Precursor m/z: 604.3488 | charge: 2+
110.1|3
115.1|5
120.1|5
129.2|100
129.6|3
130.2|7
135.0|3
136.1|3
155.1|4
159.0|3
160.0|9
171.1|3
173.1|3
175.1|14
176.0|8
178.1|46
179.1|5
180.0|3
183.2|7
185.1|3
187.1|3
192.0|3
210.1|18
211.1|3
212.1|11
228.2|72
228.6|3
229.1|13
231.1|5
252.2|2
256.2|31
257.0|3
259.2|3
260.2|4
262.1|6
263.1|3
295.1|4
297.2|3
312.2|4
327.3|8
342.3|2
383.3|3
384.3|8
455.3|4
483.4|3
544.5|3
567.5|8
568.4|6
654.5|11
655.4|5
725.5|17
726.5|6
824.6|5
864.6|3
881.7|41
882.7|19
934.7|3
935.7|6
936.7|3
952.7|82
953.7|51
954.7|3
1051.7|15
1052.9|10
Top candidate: [Carbamidomethyl]-VVAGVASALAHR [75%]
Neutral mass: 1206.683 Da
Fragment assignments:
129.2  a1+
175.1  y1+
228.2  a2+
256.2  b2+
312.2  y2+
327.3  b3+
383.3  y3+
384.3  b4+
455.3  a5+
483.4  b5+
567.5  y5+
654.5  y6+
655.4  y6+ M+1
725.5  y7+
726.5  y7+ M+1
824.6  y8+
864.6  y9-NH3+
881.7  y9+
882.7  y9+ M+1
934.7  y10-H2O+
935.7  y10-NH3+
936.7  y10-NH3+ M+1
952.7  y10+
953.7  y10+ M+1
1051.7  y11+
1052.9  y11+ M+1

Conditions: The peptides come from proteins digested with trypsin. Fragmented using HCD. Fragment tolerance: 0.5 m/z.